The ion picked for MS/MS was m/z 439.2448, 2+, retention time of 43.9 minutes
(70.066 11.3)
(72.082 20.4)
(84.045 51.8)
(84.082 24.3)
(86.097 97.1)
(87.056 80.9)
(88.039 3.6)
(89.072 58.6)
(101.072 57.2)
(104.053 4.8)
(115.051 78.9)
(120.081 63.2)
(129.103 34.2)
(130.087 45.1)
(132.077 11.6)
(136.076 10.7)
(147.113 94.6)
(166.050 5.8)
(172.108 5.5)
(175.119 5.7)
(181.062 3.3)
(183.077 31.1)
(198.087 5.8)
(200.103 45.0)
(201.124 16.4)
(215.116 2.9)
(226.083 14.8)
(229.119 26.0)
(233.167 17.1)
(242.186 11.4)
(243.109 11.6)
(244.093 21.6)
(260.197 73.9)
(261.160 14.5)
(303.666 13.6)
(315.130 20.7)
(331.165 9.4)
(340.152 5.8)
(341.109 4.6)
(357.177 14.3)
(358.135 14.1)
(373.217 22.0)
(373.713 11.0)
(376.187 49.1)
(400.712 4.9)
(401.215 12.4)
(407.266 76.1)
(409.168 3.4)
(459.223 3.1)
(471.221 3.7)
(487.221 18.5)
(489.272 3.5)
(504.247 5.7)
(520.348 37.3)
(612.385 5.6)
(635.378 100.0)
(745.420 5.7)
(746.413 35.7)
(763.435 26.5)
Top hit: (carb)-AQDIFLK
Est. probability: 85%
PTMs: carbamylation on the N-terminus; Monoisotopic mass: 876.4705 Da; Matched intensity: 80%; Precursor neutral mass: 876.475 Da; Residues the ladder does not order: none
Peak annotations:
* 84.045 = immonium Q-NH3
* 84.082 = immonium K-NH3
* 86.097 = immonium L/I
* 87.056 = a1
* 88.039 = immonium D
* 101.072 = immonium Q
* 115.051 = b1
* 120.081 = immonium F
* 129.103 = y1-H2O
* 130.087 = y1-NH3
* 147.113 = y1
* 201.124 = internal DI-CO
* 215.116 = a2
* 226.083 = b2-NH3
* 229.119 = internal DI
* 233.167 = internal IF-CO
* 242.186 = y2-H2O
* 243.109 = b2
* 244.093 = internal QD
* 260.197 = y2
* 261.160 = internal IF
* 341.109 = b3-NH3
* 357.177 = internal QDI
* 358.135 = b3
* 373.217 = y6-H2O^2
* 373.713 = y6-NH3^2
* 376.187 = internal DIF
* 407.266 = y3
* 471.221 = b4
* 489.272 = internal DIFL
* 504.247 = internal QDIF
* 520.348 = y4
* 635.378 = y5
* 745.420 = y6-H2O
* 746.413 = y6-NH3
* 763.435 = y6

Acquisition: Sample origin: Burkholderia sp. H5.7(2011). Sample conditions: strain: SRS-46; genome: SAMN08567954; material: cells; treatment: uranyl nitrate; dose: 1000 µM uranium; time: 1 day; medium: 4 M medium with 0.04% yeast extract. For digestion, trypsin was used. Data were collected on Q Exactive.